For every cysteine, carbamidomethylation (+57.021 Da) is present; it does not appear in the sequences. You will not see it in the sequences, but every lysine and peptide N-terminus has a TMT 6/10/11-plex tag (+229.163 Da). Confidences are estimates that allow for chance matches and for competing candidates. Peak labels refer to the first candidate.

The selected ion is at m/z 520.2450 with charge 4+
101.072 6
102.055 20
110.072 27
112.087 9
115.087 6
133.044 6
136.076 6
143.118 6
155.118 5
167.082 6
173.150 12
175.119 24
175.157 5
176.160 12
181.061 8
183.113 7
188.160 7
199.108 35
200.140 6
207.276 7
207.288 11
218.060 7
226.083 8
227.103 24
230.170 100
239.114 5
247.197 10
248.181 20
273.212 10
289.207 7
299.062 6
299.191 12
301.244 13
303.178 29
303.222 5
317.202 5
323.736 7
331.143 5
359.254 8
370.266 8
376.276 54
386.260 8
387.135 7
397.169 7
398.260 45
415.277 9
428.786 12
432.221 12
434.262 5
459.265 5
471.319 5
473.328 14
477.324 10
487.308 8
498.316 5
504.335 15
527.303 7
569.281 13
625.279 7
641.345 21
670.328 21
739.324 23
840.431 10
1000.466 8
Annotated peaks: y(1) 175.119, y(2) 303.178, y(3) 432.221, y(4) 569.281, y(5) 670.328, y(7) 840.431, y(8) 1000.466, b(1) 397.169, b(3) 625.279, b(4) 739.324, b(2)-H3PO4 398.260, b(3)-H3PO4 527.303, b(4)-H3PO4 641.345, internal CGI 331.143, internal PEC 387.135, imm Q 101.072, imm E 102.055, imm H 110.072, imm R-NH3 112.087, imm C(cam) 133.044, tag ion 230.170
Peptide: S[+79.9663]VENLPECGITHEQR (prob. 99%)
Elemental formula: C80[13C]4H138N24[15N]O32PS
Calculated monoisotopic mass: 2076.9503 Da
Precursor mass error: +0.3 ppm
Matched intensity: 48%
Backbone bonds with an ion: 10 of 14
Protein match: Phosphatidylinositol 4-kinase beta (PI4KB, Q9UBF8)
Location: 428-442
Precursor neutral mass: 2076.951 Da
Residues whose order the peaks leave open: V2-E3, L5-E7, G9-I10

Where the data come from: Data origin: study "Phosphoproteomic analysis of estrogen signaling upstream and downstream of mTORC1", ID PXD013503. The sample was prepared from Homo sapiens. Sample details: strain: MCF-7; material: cells; mixed conditions: estrogen; estrogen plus rapamycin. The mass spectrometer used for acquisition was Q Exactive.